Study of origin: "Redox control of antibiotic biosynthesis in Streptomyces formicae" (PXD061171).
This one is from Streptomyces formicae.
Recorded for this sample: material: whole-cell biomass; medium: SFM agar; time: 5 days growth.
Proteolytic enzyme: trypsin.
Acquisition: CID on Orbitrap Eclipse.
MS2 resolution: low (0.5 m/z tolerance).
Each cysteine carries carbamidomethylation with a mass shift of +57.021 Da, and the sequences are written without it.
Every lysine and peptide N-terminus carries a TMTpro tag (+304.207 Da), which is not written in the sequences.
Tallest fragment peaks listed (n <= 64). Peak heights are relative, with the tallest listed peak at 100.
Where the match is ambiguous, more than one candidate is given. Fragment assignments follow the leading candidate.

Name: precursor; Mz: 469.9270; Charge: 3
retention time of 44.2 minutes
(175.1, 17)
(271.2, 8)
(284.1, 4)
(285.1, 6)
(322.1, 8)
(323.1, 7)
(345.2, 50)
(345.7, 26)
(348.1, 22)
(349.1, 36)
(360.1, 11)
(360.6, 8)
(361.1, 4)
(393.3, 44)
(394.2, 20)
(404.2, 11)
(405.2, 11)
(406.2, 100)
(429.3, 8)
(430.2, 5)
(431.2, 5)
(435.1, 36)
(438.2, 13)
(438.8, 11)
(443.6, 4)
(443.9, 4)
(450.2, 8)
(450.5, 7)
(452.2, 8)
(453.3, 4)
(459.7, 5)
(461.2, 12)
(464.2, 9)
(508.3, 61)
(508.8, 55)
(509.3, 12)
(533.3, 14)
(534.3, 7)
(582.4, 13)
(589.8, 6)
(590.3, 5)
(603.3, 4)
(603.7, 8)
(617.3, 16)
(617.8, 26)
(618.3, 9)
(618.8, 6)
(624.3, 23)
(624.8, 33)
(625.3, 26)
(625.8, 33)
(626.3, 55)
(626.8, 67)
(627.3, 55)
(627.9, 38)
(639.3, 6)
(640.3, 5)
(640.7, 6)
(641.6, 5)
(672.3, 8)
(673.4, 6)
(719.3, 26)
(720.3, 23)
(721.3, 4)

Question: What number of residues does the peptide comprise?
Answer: It has 10 residues.

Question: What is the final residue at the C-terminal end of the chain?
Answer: Arginine (R)

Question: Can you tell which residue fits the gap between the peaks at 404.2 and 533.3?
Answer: A difference of 129.1 is observed; it matches glutamate (E), residue mass 129.0.

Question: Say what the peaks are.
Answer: 175.1 [y1 +R] | 393.3 [y3 +FA] | 508.3 [y4 +D] | 719.3 [y7 +PGG] | 360.1 [y7 2+] | 438.2 [y8 2+ +R] | 404.2 [b1 +V] | 533.3 [b2 +E] | 345.2 [b3 2+ +R] | 617.3 [b9 2+] | 429.3 [y8-H2O 2+] | 534.3 [b2 isotope]

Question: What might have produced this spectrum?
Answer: VERPGGDFAR [99%]